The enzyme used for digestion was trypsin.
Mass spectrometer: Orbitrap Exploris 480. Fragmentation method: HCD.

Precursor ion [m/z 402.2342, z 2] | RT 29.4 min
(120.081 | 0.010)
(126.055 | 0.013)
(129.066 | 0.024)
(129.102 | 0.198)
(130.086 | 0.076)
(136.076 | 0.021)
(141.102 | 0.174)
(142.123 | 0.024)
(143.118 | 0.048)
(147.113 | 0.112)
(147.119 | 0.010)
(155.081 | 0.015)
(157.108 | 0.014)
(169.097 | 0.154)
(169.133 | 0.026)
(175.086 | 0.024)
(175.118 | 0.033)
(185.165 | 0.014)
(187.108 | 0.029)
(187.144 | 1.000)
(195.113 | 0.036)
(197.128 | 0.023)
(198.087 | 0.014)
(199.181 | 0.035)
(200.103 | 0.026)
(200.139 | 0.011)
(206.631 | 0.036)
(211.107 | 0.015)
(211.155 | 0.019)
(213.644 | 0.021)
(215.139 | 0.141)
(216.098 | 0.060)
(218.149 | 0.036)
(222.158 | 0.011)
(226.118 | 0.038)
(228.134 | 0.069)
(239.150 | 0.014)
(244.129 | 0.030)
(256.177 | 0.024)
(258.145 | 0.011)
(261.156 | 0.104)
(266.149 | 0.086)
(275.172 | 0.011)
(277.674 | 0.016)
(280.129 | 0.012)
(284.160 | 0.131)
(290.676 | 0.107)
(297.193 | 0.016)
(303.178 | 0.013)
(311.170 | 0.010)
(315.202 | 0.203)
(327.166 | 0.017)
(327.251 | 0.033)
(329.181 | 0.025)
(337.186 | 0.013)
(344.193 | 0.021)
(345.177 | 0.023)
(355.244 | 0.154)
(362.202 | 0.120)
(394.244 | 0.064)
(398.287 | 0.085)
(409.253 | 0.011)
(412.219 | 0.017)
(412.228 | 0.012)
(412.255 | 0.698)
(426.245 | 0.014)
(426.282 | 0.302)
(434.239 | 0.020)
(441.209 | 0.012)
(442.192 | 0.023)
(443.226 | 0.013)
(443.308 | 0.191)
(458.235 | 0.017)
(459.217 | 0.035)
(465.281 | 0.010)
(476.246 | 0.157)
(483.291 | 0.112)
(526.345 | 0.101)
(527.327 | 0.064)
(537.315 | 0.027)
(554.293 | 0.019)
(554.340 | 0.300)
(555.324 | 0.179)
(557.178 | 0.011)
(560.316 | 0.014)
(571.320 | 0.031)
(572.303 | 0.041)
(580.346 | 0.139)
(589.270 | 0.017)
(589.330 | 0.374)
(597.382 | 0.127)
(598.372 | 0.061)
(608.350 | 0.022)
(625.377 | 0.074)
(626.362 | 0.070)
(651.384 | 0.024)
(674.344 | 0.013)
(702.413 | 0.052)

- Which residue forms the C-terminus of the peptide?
  Lysine (K).

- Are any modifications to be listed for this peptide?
  No, there is none to report.

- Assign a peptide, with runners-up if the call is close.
  TLLNTNK, almost certain, 99%

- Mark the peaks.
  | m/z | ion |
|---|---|
| 129.102 | y1-H2O |
| 130.086 | y1-NH3 |
| 147.113 | y1 |
| 187.144 | a2 |
| 197.128 | b2-H2O |
| 215.139 | b2 |
| 244.129 | y2-NH3 |
| 261.156 | y2 |
| 311.170 | LNT-H2O internal |
| 329.181 | LNT internal |
| 344.193 | y3-H2O |
| 345.177 | y3-NH3 |
| 362.202 | y3 |
| 443.226 | LNTN internal |
| 458.235 | y4-H2O |
| 459.217 | y4-NH3 |
| 476.246 | y4 |
| 571.320 | y5-H2O |
| 572.303 | y5-NH3 |
| 589.330 | y5 |
| 702.413 | y6 |
Another precursor seems to contribute: RVVAQAPAPPAK [z=3] - y2 218.149, b2 256.177, y3 315.202, b3 355.244, y4 412.255, b4 426.282, y5 483.291, b5 554.340, y6 580.346, b6 625.377, y7 651.384